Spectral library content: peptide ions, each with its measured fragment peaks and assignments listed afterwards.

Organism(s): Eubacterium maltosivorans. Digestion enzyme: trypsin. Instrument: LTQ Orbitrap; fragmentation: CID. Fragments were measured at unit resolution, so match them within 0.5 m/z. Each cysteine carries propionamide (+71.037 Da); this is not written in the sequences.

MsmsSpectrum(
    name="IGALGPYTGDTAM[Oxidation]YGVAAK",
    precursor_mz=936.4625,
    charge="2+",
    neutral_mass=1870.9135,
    x=[289.1, 327.1, 412.1, 633.2, 714.4, 722.1, 728.1, 730.8, 731.6, 732.7, 742.9, 751.0, 755.2, 759.6, 760.4, 773.3, 776.8, 806.8, 812.2, 816.3, 822.8, 851.6, 854.6, 863.7, 886.7, 896.5, 901.2, 904.3, 905.1, 910.9, 912.6, 916.0, 918.8, 919.7, 920.6, 927.3, 928.0, 938.7, 955.9, 978.4, 991.3, 1035.6, 1099.3, 1100.4, 1101.5, 1154.4, 1200.4, 1201.6, 1230.5, 1363.4, 1371.2, 1396.1, 1397.2, 1460.7, 1461.7, 1516.9, 1517.6, 1518.5, 1566.8, 1583.6, 1584.6, 1630.9, 1655.5, 1725.8],
    ab=[17, 12, 10, 11, 27, 16, 17, 40, 13, 17, 16, 20, 33, 80, 12, 18, 20, 15, 9, 44, 14, 33, 11, 10, 15, 25, 10, 35, 74, 17, 17, 19, 21, 9, 10, 34, 15, 28, 25, 10, 23, 13, 97, 39, 20, 19, 51, 25, 20, 16, 14, 11, 19, 100, 55, 19, 44, 36, 14, 17, 12, 10, 18, 11],
    ann=["y3+", "a4+", "b5+", "", "", "", "", "y14++", "", "", "", "", "y7+", "y15++", "", "b8+", "", "y16-H2O++", "b9-H2O+", "y16++", "", "y17++", "", "", "", "", "", "", "", "", "", "", "", "", "", "", "", "", "", "", "", "", "y11+", "y11+ 13C", "", "", "y12+", "y12+ 13C", "", "y13+", "", "", "", "y14+", "y14+ 13C", "", "y15+", "y15+ 13C", "", "b16+", "b16+ 13C", "", "", "b18+"]
)
Estimated confidence: 0.99

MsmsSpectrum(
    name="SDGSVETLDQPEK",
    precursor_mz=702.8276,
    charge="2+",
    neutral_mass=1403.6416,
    x=[312.3, 313.1, 373.2, 425.2, 428.5, 437.4, 445.4, 463.4, 475.5, 483.2, 490.4, 501.4, 524.7, 538.1, 547.2, 552.9, 553.6, 571.3, 588.4, 589.1, 602.5, 603.7, 607.2, 616.4, 625.2, 629.6, 635.4, 652.3, 654.6, 658.2, 667.3, 672.5, 675.3, 676.5, 680.4, 681.3, 684.5, 685.3, 693.6, 694.3, 729.5, 770.9, 779.6, 780.5, 789.4, 830.1, 848.7, 866.4, 867.5, 871.5, 904.5, 941.3, 942.2, 959.4, 961.6, 979.4, 980.6, 1014.4, 1032.2, 1058.7, 1092.5, 1093.7, 1205.6, 1258.1],
    ab=[21, 10, 14, 33, 15, 10, 11, 20, 10, 12, 16, 14, 10, 12, 16, 11, 15, 22, 10, 11, 12, 15, 13, 25, 15, 11, 11, 12, 12, 10, 11, 23, 12, 13, 44, 31, 63, 28, 86, 26, 11, 11, 39, 29, 17, 15, 16, 73, 30, 10, 17, 15, 10, 46, 13, 100, 26, 11, 37, 10, 31, 12, 15, 15],
    ann=["", "", "y3+", "", "", "", "", "", "", "", "", "y4+", "", "", "", "", "", "", "", "", "", "", "", "y5+", "", "", "", "", "", "", "", "", "", "b7+", "", "", "", "", "precursor-H2O++", "", "y6+", "", "", "", "b8+", "", "", "", "", "", "b9+", "", "", "y8+", "", "", "", "b10-H2O+", "", "y9+", "", "", "", ""]
)
Estimated confidence: 0.99